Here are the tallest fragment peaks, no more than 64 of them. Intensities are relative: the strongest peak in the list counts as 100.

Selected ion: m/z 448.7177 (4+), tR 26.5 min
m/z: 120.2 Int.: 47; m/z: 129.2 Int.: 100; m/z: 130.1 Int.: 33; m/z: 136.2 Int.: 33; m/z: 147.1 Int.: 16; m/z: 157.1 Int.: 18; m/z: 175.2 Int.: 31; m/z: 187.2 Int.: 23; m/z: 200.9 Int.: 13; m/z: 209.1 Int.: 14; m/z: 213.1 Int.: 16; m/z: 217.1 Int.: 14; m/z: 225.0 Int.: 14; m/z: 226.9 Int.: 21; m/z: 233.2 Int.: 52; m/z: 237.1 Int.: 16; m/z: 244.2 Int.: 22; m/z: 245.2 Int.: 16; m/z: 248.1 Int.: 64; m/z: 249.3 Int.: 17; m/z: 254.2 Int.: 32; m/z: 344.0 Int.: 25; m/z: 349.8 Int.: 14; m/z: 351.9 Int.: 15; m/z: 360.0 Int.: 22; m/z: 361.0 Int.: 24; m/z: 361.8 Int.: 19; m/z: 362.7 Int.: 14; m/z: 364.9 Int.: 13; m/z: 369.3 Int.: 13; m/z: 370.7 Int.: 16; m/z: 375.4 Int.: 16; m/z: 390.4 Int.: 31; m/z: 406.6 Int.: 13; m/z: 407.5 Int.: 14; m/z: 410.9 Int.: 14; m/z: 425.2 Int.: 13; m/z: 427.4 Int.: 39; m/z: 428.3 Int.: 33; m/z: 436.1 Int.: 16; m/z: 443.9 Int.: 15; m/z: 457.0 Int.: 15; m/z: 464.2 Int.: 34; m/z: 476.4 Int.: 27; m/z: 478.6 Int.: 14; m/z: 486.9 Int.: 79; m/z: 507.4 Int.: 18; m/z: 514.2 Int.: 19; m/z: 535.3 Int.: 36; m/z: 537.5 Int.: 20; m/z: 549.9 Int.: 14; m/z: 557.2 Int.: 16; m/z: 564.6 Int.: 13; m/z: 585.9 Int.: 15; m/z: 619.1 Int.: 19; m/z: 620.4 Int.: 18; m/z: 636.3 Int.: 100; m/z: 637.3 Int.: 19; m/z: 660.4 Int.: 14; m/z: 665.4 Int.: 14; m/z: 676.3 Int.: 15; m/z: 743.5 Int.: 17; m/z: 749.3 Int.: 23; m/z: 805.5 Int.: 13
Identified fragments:
136.2,imm(Y)
147.1,y1
244.2,b2
248.1,y2
457.0,y8(2+)
464.2,b4
476.4,y4
514.2,y9(2+)
535.3,b5
676.3,y6
Best candidate: SRYGAETDVHAEIDTK, high, 99%
Elemental formula: C75H118N22O29
Precursor error: -1.0 ppm
Bonds covered: 9 of 15
Protein: Transcription termination/antitermination protein NusA (nusA, A0A2N9AQV6)
Species: Methylorubrum extorquens
Stretches of unproven order: S1-R2, Y3-G4, E6-T7, V9-H10, A11-E12, I13-D14

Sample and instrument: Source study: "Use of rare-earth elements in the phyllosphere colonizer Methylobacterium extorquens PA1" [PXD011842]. The biological material was derived from Methylorubrum extorquens PA1. Sample conditions: strain: PA1; material: bacterial cells. Protease used: trypsin. How were the spectra acquired? On Orbitrap Fusion, using HCD. Fragments were measured at unit resolution, so match them within 0.5 m/z.